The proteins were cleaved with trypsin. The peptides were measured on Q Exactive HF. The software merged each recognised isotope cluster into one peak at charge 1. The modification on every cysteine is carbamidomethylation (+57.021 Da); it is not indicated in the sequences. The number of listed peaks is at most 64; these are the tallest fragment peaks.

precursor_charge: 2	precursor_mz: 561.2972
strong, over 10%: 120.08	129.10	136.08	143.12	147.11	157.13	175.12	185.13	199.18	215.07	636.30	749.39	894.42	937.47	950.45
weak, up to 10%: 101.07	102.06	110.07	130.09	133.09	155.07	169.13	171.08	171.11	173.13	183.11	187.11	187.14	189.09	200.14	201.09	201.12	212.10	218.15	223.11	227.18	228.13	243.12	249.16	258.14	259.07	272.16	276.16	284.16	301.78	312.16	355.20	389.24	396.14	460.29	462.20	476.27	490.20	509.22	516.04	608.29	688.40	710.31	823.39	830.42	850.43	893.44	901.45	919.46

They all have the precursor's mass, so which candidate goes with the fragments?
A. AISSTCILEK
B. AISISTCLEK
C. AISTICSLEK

Option: C; peptide: AISTICSLEK. Matched b and y ion counts: 7 for A, 7 for B and 10 for C.

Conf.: very strong, 99%
Peak identities:
147.11: y(1) +K
276.16: y(2) +E
389.24: y(3) +L
476.27: y(4) +S
636.30: y(5) +C
749.39: y(6) +I
850.43: y(7) +T
937.47: y(8) +S
185.13: b(2) +AI
272.16: b(3) +S
129.10: y(1)-H2O
130.09: y(1)-NH3
258.14: y(2)-H2O
919.46: y(8)-H2O
355.20: b(4)-H2O
157.13: a(2)
171.08: int(ST-H2O)
173.13: int(IS-CO)
183.11: int(IS-H2O)
189.09: int(ST)
201.12: int(IS)
462.20: int(STIC)
490.20: int(CSLE)
102.06: imm(E)